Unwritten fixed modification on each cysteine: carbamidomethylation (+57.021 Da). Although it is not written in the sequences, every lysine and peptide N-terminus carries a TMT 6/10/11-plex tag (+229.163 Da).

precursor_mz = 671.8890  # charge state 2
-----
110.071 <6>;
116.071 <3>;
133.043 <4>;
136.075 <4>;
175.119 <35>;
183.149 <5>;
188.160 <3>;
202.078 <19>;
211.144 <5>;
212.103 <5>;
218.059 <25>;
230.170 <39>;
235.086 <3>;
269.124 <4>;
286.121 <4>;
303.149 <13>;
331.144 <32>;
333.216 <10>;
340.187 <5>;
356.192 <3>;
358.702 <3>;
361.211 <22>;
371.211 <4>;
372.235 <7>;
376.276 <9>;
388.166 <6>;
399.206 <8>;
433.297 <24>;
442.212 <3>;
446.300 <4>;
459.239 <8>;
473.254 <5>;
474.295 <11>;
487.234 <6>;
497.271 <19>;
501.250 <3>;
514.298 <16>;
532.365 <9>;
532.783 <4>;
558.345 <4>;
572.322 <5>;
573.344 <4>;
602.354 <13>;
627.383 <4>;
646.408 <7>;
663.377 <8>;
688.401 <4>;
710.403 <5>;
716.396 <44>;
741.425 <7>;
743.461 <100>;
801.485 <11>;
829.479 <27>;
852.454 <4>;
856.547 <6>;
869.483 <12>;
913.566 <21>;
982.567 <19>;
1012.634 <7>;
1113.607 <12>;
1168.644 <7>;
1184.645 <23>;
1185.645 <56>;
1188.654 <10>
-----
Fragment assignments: 175.12: y1, 230.17: intact tag, 333.22: a1, 340.19: PLE internal, 356.19: IQN internal, 361.21: b1, 446.30: a2, 474.30: b2, 497.27: y4-17, 514.30: y4, 602.35: b3, 627.38: y5, 663.38: parent-17^2, 688.40: a4, 716.40: b4, 741.43: y6, 801.49: a5, 829.48: b5, 852.45: y7-17, 869.48: y7, 982.57: y8
Putative peptide: MIQNIPLER - near certain, 99%
Intensity explained: 39% | Bonds covered: 6 of 8 | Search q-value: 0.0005 | Precursor neutral mass: 1341.763 Da

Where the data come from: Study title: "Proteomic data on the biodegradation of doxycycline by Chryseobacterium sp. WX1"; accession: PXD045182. Organism: Chryseobacterium sp. P567. Sample details: strain: WX1; material: cells; time: 24 h; medium: doxycycline degradation medium. The protease here was trypsin. Fragmentation was carried out by HCD, with Orbitrap Exploris 480 as the instrument.